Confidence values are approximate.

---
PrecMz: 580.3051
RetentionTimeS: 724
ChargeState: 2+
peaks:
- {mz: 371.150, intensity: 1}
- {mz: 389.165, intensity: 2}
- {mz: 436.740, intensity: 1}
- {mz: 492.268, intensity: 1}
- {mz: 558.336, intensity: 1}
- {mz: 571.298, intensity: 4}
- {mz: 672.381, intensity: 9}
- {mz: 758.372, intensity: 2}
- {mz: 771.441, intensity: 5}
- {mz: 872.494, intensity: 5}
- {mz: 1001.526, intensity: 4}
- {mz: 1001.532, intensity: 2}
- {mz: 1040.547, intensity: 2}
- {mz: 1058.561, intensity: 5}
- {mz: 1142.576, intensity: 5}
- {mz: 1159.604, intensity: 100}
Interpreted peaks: 1159.604 precursor; 672.381 y6; 771.441 y7; 872.494 y8; 1058.561 y10; 571.298 precursor-18^2; 1001.532 y9; 389.165 b4; 758.372 b7; 1040.547 y10-18; 371.150 b4-18; 492.268 y9-18^2; 558.336 y5
Putative peptide: TGETVNRPASK
Confidence: 0.99
Modified residues: none
Matched intensity: 93%
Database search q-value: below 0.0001
Protein match: DNA-binding protein HU (hup, B8GX11)
Position in protein: 66-76
Species: Caulobacter vibrioides
Observed mass: 1158.596 Da

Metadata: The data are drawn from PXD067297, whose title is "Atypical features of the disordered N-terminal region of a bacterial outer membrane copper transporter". The sample material stems from Caulobacter vibrioides NA1000. Experimental condition: strain: NA1000; medium: PYE. Protein cleavage by trypsin. Acquired on timsTOF Pro.